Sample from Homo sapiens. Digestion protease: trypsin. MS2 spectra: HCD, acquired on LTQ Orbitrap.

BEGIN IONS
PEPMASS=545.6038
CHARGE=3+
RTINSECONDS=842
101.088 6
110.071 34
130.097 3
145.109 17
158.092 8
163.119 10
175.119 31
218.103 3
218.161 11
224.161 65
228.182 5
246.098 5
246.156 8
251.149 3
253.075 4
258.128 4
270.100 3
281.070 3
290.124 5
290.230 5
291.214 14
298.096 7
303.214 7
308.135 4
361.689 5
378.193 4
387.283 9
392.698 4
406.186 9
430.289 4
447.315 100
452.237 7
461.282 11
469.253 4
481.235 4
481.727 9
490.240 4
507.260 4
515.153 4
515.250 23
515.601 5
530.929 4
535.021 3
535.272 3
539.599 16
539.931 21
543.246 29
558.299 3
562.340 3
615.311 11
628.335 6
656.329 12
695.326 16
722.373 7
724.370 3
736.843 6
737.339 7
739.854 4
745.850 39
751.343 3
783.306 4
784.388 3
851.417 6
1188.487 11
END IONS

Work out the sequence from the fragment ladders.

Precursor (3+) at m/z 545.6038: neutral mass 1633.790 Da.

We read the y series from the C-terminus, starting from water plus a proton (19.018):
y1 175.119: +156.101 = R
y2 447.315: +272.196 = K(+144.10)
y3 562.340: +115.025 = D
y4 722.373: +160.033 = C(+57.02)
y5 851.417: +129.044 = E
Remaining mass between the last y ion and MH+: 783.38 = a stretch that the mass alone does not identify

b series, read from the N-terminus, beginning at a proton (1.007):
b1 246.156: +245.149 = T with the terminal +144.10
b2 406.186: +160.030 = C(+57.02)
b3 543.246: +137.060 = H
b4 656.329: +113.083 = L/I
b5 784.388: +128.059 = Q
b? 1188.487: +404.099 = a stretch that the mass alone does not identify
(MH+ - H2O) less the final b ion: 428.30 = a gap that fits K(+144.10) + R (order open)

The spectrum matches [iTRAQ4plex]-TC[Carbamidomethyl]HIQEC[Carbamidomethyl]DK[iTRAQ4plex]R, whose calculated mass is 1633.791 Da. The mass differences alone cannot distinguish L from I.

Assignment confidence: high
Peak labels: 175.119 is y1 | 447.315 is y2 | 224.161 is y2^2 | 562.340 is y3 | 722.373 is y4 | 361.689 is y4^2 | 851.417 is y5 | 490.240 is y6^2 | 615.311 is y8^2 | 695.326 is y9^2 | 246.156 is b1 | 406.186 is b2 | 543.246 is b3 | 656.329 is b4 | 784.388 is b5 | 392.698 is b5^2 | 1188.487 is b8 | 158.092 is y1-17 | 430.289 is y2-17 | 481.235 is y6-18^2 | 481.727 is y6-17^2 | 218.161 is a1 | 378.193 is a2 | 515.250 is a3 | 628.335 is a4 | 539.599 is prec-18^3 | 539.931 is prec-17^3 | 251.149 is int HI | 270.100 is int C[Carbamidomethyl]H-28 | 298.096 is int C[Carbamidomethyl]H | 110.071 is Imm-H | 145.109 is tag ion